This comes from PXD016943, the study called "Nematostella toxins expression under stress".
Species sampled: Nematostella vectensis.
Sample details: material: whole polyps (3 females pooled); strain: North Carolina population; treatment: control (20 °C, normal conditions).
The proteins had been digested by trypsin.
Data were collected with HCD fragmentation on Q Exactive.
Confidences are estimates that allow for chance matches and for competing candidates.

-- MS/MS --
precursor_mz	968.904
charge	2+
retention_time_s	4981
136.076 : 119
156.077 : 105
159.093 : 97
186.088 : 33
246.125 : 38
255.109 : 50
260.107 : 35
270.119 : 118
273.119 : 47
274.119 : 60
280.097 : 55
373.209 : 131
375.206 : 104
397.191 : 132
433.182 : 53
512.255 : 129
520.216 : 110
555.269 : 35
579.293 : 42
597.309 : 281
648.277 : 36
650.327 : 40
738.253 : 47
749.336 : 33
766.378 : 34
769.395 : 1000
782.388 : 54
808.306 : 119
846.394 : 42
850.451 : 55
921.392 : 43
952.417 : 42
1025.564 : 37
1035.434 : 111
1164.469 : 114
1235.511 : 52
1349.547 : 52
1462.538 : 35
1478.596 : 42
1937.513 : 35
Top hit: GQSWENAENLC[Carbamidomethyl]QSYGGH
Certainty: near certain, 99%
Modified residues: carbamidomethylation on C11
Matched intensity: 34%
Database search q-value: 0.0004
Precursor neutral mass: 1935.793 Da
Order not fixed by the main ion series: G1-Q2
What each peak is:
136.076: imm Y
156.077: y1
159.093: imm W
186.088: b2
255.109: b3-H2O
270.119: y3
273.119: b3
433.182: y4
520.216: y5
648.277: y6
808.306: y7
921.392: y8
1035.434: y9
1164.469: y10
1235.511: y11
1349.547: y12
1478.596: y13